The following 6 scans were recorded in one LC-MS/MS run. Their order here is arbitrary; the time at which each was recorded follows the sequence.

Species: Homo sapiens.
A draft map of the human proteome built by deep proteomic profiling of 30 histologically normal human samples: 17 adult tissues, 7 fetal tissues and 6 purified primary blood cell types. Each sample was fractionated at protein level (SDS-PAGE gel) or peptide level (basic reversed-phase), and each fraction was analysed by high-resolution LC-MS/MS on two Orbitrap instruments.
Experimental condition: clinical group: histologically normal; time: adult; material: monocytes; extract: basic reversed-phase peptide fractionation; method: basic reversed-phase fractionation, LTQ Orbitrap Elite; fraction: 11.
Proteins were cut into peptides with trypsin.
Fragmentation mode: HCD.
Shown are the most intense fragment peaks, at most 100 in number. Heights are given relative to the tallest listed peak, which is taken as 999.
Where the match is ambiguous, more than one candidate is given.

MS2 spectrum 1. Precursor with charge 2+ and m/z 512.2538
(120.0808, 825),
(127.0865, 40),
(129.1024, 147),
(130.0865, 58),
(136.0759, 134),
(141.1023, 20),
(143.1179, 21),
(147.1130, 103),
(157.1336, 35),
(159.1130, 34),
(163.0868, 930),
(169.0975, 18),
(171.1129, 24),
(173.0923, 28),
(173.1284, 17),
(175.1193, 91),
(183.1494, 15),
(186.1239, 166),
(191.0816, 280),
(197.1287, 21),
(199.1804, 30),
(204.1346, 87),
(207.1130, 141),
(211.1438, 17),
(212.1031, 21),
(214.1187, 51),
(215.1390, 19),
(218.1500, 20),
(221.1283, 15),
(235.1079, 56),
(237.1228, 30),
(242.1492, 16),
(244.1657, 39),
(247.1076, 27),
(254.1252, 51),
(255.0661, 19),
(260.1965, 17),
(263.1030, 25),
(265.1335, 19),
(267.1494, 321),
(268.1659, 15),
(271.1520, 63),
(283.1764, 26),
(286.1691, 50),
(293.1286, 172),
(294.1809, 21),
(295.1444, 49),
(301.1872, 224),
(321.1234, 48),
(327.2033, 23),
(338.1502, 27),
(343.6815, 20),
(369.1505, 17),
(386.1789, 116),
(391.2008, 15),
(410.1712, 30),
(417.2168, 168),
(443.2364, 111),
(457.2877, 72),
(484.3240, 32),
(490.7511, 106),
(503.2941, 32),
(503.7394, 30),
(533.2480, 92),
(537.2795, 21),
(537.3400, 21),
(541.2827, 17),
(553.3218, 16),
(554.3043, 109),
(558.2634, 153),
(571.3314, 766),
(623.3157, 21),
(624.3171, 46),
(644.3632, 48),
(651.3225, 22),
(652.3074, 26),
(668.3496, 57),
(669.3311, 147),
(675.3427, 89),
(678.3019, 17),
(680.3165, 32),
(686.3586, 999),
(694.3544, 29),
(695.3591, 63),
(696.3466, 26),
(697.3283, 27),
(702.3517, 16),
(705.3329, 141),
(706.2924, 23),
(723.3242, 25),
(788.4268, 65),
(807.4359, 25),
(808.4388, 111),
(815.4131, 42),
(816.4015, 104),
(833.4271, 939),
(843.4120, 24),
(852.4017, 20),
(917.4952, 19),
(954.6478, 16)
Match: (+43.01)-FFDNRPGK (prob. 99%)
Fragment assignments: y1 = 147.1130, y2 = 204.1346, y3 = 301.1872, y4 = 457.2877, y5 = 571.3314, y5(2+) = 286.1691, y6 = 686.3586, y6(2+) = 343.6815, y7 = 833.4271, y7(2+) = 417.2168, b1 = 191.0816, b2 = 338.1502, b5 = 723.3242, y1-18 = 129.1024, y1-17 = 130.0865, y2-18 = 186.1239, y3-18 = 283.1764, y5-17 = 554.3043, y6-18 = 668.3496, y6-17 = 669.3311, y7-18 = 815.4131, y7-17 = 816.4015, b5-17 = 706.2924, a1 = 163.0868, parent-17(2+) = 503.7394, internal FD-28 = 235.1079, internal FD = 263.1030, internal NR = 271.1520, internal DNR = 386.1789, internal FDNR = 533.2480, imm F = 120.0808
RT (min): 35.8

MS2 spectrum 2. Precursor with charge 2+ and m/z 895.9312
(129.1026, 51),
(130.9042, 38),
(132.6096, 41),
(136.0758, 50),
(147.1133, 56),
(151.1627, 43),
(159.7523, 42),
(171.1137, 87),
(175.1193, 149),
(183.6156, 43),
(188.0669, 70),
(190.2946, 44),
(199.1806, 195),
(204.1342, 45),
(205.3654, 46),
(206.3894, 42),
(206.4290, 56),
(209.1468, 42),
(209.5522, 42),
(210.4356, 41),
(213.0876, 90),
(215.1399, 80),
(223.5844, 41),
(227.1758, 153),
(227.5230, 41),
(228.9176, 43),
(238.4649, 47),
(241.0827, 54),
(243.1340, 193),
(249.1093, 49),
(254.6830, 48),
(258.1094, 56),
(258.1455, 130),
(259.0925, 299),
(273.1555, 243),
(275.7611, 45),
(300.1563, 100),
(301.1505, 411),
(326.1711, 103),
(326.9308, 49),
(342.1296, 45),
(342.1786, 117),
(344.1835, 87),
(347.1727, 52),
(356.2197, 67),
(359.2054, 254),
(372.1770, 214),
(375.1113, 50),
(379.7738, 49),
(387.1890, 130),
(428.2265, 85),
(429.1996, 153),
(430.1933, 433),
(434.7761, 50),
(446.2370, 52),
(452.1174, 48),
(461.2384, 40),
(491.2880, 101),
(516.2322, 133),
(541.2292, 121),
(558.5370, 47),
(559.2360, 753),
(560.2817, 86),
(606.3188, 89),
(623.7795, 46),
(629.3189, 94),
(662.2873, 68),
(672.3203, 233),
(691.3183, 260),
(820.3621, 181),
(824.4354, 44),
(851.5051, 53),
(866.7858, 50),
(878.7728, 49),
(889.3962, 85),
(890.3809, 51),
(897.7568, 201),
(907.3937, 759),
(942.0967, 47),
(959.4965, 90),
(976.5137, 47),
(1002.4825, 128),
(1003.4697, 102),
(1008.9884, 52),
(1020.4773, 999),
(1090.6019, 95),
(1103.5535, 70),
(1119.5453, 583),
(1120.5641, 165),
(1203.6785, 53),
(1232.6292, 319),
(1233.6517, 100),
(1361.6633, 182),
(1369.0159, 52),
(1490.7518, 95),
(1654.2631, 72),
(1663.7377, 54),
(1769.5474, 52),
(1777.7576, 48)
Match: (+43.01)-SGLEELVLSEMNSPSR (prob. 99%)
Fragment assignments: y1 = 175.1193, y3 = 359.2054, y4 = 446.2370, y5 = 560.2817, y6 = 691.3183, y7 = 820.3621, y8 = 907.3937, y9 = 1020.4773, y10 = 1119.5453, y11 = 1232.6292, y12 = 1361.6633, b2 = 188.0669, b3 = 301.1505, b4 = 430.1933, b5 = 559.2360, b6 = 672.3203, y3-17 = 342.1786, y4-18 = 428.2265, b5-18 = 541.2292, a3 = 273.1555, internal GL = 171.1137, internal LE-28 = 215.1399, internal EE-18 = 241.0827, internal LE = 243.1340, internal EE = 259.0925, internal GLE = 300.1563, internal LEE = 372.1770, internal GLEE = 429.1996
RT (min): 75.3

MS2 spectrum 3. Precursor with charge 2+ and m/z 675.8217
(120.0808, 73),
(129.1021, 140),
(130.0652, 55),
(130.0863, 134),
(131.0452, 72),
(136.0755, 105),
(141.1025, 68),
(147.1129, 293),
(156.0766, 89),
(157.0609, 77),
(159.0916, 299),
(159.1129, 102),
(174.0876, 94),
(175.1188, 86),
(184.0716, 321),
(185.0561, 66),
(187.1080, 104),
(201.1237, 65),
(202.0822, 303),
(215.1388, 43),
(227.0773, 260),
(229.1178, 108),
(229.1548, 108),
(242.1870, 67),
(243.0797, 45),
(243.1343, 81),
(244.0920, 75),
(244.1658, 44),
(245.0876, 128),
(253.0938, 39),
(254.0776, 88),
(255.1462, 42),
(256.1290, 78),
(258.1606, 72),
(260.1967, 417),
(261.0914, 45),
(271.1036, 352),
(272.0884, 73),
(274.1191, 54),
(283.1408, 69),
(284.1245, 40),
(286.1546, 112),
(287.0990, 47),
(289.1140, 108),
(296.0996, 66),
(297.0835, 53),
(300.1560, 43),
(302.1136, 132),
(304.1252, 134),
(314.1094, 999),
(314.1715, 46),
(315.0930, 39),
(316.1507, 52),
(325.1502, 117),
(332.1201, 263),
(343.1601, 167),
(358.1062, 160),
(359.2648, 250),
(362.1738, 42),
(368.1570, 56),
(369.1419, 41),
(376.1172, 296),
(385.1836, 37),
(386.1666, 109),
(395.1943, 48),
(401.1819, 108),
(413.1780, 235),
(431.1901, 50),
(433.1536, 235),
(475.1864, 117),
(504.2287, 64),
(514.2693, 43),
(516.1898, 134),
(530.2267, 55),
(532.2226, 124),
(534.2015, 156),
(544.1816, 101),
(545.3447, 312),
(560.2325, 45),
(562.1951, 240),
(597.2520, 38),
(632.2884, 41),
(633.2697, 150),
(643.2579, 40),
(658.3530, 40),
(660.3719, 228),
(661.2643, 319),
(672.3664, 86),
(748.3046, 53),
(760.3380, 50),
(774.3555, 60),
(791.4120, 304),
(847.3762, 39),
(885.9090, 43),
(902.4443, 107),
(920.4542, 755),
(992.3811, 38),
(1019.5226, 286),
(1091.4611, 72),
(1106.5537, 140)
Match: (+43.01)-SNSVEMDWVLK (prob. 99%)
Fragment assignments: y1 = 147.1129, y2 = 260.1967, y3 = 359.2648, y4 = 545.3447, y5 = 660.3719, y6 = 791.4120, y7 = 920.4542, y8 = 1019.5226, y9 = 1106.5537, b1 = 131.0452, b2 = 245.0876, b3 = 332.1201, b4 = 431.1901, b5 = 560.2325, b8 = 992.3811, y1-18 = 129.1021, y1-17 = 130.0863, y2-18 = 242.1870, y7-18 = 902.4443, b2-18 = 227.0773, b3-18 = 314.1094, b3-17 = 315.0930, b4-18 = 413.1780, a3 = 304.1252, internal SV-28 = 159.1129, internal NS-28 = 174.0876, internal NS-18 = 184.0716, internal SV = 187.1080, internal VE-28 = 201.1237, internal NS = 202.0822, internal VE = 229.1178, internal EM-18 = 243.0797, internal WV-28 = 258.1606, internal EM = 261.0914, internal DW-28 = 274.1191, internal WV = 286.1546, internal DW = 302.1136, internal SVE = 316.1507, internal EMD-18 = 358.1062, internal EMD = 376.1172, internal DWV = 401.1819, internal MDW = 433.1536, internal VEMD = 475.1864, internal DWVL = 514.2693, internal MDWV = 532.2226, internal EMDW = 562.1951, imm W = 159.0916
RT (min): 63.1

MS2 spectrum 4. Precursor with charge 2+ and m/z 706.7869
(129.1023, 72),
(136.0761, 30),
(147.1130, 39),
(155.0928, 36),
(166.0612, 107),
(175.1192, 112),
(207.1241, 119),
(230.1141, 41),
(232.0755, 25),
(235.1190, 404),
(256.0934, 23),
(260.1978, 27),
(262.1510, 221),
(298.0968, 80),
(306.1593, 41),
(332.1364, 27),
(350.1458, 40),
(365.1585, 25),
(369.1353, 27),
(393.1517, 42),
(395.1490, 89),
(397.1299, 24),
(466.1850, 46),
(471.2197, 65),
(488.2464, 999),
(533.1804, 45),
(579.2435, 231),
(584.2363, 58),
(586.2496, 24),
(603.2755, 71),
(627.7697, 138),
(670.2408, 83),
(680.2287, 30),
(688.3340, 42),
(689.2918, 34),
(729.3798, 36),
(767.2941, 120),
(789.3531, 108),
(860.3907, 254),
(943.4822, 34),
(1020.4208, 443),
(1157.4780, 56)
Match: (+43.01)-DPHC(+57.02)AWDPESR (prob. 99%)
Fragment assignments: y1 = 175.1192, y2 = 262.1510, y4 = 488.2464, y5 = 603.2755, y6 = 789.3531, y7 = 860.3907, y8 = 1020.4208, y9 = 1157.4780, y9(2+) = 579.2435, y10(2+) = 627.7697, b2 = 256.0934, b3 = 393.1517, y4-17 = 471.2197, y5-17 = 586.2496, a3 = 365.1585, internal PH-28 = 207.1241, internal C(+57.02)A = 232.0755, internal PH = 235.1190, internal HC(+57.02) = 298.0968, internal HC(+57.02)A = 369.1353, internal PHC(+57.02) = 395.1490, internal PHC(+57.02)A = 466.1850, internal C(+57.02)AWD = 533.1804, internal PHC(+57.02)AWD = 767.2941
RT (min): 28.4

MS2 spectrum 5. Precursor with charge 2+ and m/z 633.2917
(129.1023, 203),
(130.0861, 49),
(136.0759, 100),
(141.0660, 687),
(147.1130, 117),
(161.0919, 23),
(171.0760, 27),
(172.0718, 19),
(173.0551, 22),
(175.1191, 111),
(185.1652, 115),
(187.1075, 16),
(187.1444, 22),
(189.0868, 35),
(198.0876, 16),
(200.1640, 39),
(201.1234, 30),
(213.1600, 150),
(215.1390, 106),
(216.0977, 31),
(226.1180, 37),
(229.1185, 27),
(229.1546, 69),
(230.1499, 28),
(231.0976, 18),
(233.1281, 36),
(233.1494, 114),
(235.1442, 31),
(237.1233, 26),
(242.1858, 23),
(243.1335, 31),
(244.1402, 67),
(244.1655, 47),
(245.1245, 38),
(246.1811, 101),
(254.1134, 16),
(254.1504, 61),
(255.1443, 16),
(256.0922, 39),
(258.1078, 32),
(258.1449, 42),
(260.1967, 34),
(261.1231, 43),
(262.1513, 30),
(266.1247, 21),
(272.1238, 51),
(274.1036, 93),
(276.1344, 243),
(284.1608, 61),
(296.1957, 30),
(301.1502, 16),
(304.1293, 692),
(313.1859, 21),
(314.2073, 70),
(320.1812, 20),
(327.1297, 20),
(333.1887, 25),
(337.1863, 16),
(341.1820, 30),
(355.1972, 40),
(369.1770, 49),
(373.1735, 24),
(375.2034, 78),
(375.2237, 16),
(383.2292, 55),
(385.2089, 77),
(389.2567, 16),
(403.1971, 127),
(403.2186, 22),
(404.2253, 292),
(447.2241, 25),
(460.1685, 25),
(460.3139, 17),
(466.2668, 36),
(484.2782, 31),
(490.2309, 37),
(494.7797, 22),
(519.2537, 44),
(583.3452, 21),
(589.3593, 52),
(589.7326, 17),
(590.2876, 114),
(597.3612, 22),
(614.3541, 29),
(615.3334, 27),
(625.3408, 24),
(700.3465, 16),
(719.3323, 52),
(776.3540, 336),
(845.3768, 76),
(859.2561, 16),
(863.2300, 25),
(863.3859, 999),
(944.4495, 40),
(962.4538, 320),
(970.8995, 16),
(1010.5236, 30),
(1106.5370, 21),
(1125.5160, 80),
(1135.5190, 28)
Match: (+43.01)-PYVSGEADAASR (prob. 99%)
Fragment assignments: y1 = 175.1191, y2 = 262.1513, y3 = 333.1887, y4 = 404.2253, y5 = 519.2537, y6 = 590.2876, y7 = 719.3323, y8 = 776.3540, y9 = 863.3859, y10 = 962.4538, y11 = 1125.5160, b1 = 141.0660, b2 = 304.1293, b3 = 403.1971, b4 = 490.2309, y2-18 = 244.1402, y2-17 = 245.1245, y9-18 = 845.3768, y10-18 = 944.4495, a2 = 276.1344, a3 = 375.2034, internal VS = 187.1075, internal SGE-18 = 256.0922, internal GEA = 258.1078, internal SGE = 274.1036, internal VSGE = 373.1735, imm Y = 136.0759
RT (min): 28.5

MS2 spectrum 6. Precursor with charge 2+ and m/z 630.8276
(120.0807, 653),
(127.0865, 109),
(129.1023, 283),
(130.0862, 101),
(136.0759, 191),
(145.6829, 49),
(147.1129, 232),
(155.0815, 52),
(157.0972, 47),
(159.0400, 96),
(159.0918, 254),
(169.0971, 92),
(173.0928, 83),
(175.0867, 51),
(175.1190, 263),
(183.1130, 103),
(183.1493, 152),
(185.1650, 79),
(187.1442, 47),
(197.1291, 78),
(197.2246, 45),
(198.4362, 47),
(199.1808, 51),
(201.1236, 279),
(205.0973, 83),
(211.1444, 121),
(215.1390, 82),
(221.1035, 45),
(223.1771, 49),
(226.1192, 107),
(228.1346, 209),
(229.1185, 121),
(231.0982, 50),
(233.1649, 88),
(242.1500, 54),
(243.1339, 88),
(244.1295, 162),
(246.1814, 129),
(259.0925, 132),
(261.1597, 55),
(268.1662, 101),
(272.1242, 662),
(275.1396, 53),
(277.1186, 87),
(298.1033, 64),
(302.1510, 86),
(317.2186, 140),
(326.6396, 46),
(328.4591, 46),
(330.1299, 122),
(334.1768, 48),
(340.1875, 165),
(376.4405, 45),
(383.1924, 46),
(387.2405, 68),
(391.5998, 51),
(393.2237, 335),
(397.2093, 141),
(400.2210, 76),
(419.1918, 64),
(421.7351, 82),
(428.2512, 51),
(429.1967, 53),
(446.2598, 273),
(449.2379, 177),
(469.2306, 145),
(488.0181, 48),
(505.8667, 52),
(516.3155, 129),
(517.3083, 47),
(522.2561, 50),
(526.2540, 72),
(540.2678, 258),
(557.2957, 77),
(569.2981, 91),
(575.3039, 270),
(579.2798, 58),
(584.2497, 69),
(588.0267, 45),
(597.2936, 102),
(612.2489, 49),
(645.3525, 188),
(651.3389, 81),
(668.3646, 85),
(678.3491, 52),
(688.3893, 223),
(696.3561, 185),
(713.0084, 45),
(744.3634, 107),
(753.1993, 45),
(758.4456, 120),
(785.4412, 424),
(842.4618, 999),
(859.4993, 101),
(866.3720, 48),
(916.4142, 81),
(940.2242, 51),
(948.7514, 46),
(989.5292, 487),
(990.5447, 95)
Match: (+43.01)-DIFGPLEEAVK (prob. 99%)
Fragment assignments: y1 = 147.1129, y2 = 246.1814, y3 = 317.2186, y4 = 446.2598, y5 = 575.3039, y6 = 688.3893, y7 = 785.4412, y7(2+) = 393.2237, y8 = 842.4618, y8(2+) = 421.7351, y9 = 989.5292, b1 = 159.0400, b2 = 272.1242, b3 = 419.1918, y1-18 = 129.1023, y1-17 = 130.0862, y4-18 = 428.2512, y5-18 = 557.2957, a2 = 244.1295, internal GP-28 = 127.0865, internal GP = 155.0815, internal PL-28 = 183.1493, internal FG = 205.0973, internal PL = 211.1444, internal LE-28 = 215.1390, internal EE-28 = 231.0982, internal IF-28 = 233.1649, internal LE = 243.1339, internal EE = 259.0925, internal IF = 261.1597, internal GPL = 268.1662, internal FGP = 302.1510, internal EEA = 330.1299, internal PLE = 340.1875, internal GPLE = 397.2093, internal EEAV = 429.1967, internal PLEE = 469.2306, internal PLEEA = 540.2678, imm F = 120.0807
RT (min): 72.6